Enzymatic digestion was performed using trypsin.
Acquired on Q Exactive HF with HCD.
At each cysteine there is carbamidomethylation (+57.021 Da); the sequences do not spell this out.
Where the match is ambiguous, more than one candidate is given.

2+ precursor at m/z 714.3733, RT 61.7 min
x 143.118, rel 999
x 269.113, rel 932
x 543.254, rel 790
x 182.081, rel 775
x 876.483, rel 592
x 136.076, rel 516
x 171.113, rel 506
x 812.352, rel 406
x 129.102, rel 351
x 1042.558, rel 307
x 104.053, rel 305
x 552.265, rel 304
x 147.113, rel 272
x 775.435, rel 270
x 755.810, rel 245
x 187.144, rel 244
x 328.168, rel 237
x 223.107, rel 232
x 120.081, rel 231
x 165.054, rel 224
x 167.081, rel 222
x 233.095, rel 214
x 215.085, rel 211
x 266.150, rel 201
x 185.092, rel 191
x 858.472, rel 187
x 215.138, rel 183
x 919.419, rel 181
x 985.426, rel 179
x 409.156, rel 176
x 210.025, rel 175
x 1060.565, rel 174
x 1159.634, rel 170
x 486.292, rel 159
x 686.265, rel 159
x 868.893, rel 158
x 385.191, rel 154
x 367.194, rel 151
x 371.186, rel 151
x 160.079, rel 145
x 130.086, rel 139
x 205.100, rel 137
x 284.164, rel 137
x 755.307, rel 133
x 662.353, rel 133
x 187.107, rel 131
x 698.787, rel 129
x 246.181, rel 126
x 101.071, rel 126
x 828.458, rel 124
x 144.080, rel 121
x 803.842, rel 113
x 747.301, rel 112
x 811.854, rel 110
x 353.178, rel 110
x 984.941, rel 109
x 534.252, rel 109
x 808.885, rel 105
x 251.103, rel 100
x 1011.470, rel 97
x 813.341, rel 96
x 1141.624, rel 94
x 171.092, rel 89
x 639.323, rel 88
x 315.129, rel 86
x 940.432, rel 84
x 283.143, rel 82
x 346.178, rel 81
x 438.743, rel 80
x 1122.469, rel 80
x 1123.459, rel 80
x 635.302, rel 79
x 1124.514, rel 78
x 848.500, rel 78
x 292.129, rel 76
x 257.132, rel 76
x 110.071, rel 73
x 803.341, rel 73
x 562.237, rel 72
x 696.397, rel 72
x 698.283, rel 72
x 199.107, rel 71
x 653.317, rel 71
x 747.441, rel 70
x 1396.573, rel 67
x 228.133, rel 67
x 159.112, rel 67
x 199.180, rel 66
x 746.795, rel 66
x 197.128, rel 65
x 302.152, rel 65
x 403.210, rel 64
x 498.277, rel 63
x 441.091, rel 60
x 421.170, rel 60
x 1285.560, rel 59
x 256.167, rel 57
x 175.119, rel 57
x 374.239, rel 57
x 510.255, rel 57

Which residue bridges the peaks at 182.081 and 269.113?
The separation is 87.032, consistent with serine (S) at residue mass 87.032.

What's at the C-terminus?
Tyrosine [Y].

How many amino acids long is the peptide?
Its length is 12 residues.

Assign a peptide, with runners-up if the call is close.
KLEYQLTPSVSY
Confidence: almost certain, 99%

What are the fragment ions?
y2 269.113 | y1 182.081 | b7 876.483 | Imm-Y 136.076 | b9-H2O 1042.558 | y5 552.265 | b6 775.435 | b7-H2O 858.472 | b9 1060.565 | b10 1159.634 | b5 662.353 | Imm-Q 101.071 | y5-H2O 534.252 | y2-H2O 251.103 | b10-H2O 1141.624 | b7^2+ 438.743 | y6-H2O 635.302 | y6 653.317 | a6 747.441 | internal EYQ 421.170

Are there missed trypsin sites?
1 found, after K1.

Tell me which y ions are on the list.
y1, y2, y5 and y6.

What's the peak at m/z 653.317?
For m/z 653.317, the assignment is y6: the last 6 residues (TPSVSY), charge 1+.